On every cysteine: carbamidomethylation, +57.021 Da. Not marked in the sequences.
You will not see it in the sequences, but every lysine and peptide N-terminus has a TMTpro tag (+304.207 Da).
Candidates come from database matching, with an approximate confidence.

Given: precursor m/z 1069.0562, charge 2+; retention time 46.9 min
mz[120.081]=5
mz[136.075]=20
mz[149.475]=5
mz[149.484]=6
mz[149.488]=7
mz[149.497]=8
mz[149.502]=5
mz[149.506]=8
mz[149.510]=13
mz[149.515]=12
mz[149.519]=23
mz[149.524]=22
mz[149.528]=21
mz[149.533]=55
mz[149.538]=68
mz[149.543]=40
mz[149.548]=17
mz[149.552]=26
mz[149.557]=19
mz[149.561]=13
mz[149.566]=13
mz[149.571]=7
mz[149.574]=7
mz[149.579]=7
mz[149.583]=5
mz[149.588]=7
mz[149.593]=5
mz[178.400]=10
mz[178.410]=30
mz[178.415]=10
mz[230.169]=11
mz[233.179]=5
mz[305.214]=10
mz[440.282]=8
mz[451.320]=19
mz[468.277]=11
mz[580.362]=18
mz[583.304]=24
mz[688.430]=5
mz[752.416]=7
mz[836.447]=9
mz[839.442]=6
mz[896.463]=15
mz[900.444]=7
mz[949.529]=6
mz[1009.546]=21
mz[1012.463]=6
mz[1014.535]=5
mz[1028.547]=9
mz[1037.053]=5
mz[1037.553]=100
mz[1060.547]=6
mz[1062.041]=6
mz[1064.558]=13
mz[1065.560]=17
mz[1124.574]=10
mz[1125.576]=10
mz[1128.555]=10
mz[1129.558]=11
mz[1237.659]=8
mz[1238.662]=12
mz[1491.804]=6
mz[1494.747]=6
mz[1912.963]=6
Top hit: YDM(+15.99)GILDLGSGDEK (prob. 0.99)
Formula: C80[13C]14H151N17[15N]4O32S; Theoretical neutral mass: 2136.0906 Da; Intensity explained: 29%; Protein: Protein strawberry notch homolog 1 (SBNO1, A3KN83); Organism: Homo sapiens; Precursor neutral mass: 2136.098 Da; Stretches of unproven order: M3-I5, G11-D12
Peak annotations: {"451.320": "y1+", "580.362": "y2+", "752.416": "y4+", "839.442": "y5+", "896.463": "y6+", "1009.546": "y7+", "1124.574": "y8+", "1237.659": "y9+", "468.277": "b1+", "583.304": "b2+", "900.444": "b5+", "1128.555": "b7+", "836.447": "b5-CH4SO+", "949.529": "b6-CH4SO+", "1064.558": "b7-CH4SO+", "440.282": "a1+", "1037.053": "precursor-CH4SO++", "1060.547": "precursor-NH3++", "136.075": "Y immonium", "305.214": "intact tag", "1065.560": "b7-CH4SO+ isotope", "1125.576": "y8+ isotope", "1129.558": "b7+ isotope"}

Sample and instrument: Derived from Homo sapiens. Digested with trypsin. Spectra were recorded on Orbitrap Fusion Lumos using HCD fragmentation.